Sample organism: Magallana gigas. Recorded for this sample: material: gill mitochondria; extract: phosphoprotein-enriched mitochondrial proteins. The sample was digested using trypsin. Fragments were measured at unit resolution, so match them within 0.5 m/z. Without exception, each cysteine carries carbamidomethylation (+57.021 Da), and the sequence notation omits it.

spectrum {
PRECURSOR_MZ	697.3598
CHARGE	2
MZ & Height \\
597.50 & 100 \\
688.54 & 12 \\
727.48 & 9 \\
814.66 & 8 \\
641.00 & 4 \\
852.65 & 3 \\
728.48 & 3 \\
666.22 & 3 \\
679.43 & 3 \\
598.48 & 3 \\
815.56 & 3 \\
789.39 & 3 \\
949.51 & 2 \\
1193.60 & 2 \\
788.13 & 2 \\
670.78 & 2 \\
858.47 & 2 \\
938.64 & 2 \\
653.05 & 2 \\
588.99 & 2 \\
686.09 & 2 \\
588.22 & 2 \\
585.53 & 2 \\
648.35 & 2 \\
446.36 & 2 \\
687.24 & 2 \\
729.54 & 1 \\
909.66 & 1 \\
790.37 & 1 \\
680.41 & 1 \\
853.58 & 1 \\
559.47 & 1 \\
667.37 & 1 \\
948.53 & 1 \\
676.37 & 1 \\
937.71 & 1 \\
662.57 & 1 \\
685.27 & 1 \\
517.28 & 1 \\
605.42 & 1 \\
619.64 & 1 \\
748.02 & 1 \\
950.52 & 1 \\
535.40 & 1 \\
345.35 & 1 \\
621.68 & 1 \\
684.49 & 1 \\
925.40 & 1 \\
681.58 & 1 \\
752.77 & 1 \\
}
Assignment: LSPFCTELTGIR
Estimated probability: 0.99
Theoretical neutral mass: 1392.7071 Da | Precursor error: -1.5 ppm | Backbone bonds with an ion: 4 of 11 | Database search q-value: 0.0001 | Neutral mass: 1392.705 Da
Fragment matches: 597.50 y10++, 641.00 y11++, 789.39 y7, 949.51 y8, 1193.60 y10, 790.37 y7 iso1, 950.52 y8 iso1